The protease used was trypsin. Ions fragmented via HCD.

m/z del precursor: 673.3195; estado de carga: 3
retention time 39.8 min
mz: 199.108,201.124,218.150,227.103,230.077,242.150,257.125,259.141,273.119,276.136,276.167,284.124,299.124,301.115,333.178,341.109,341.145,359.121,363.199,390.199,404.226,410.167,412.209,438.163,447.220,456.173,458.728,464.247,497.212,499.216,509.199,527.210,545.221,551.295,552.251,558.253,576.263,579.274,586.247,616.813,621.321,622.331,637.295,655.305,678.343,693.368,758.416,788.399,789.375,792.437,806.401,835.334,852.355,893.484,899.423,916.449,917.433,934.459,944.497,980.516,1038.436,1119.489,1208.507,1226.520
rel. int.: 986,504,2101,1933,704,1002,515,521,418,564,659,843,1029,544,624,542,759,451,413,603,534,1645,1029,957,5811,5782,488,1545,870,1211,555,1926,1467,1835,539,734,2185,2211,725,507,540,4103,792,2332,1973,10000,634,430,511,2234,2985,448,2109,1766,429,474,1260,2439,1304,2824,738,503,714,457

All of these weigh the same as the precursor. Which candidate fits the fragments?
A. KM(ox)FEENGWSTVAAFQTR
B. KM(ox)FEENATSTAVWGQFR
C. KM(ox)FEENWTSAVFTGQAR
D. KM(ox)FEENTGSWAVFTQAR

A, peptide KM(ox)FEENGWSTVAAFQTR.

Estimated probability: 99%
Peaks accounted for: 242.15 (int. VAA) | 259.14 (y2-NH3) | 276.14 (b2) | 276.17 (y2) | 301.12 (int. ENG) | 341.15 (b5++) | 404.23 (y3) | 551.30 (y4) | 552.25 (b4) | 622.33 (y5) | 693.37 (y6) | 789.38 (y14-H2O++) | 792.44 (y7) | 835.33 (b7-NH3) | 852.36 (b7) | 893.48 (y8) | 980.52 (y9) | 1038.44 (b8) | 1208.51 (b10-H2O) | 1226.52 (b10)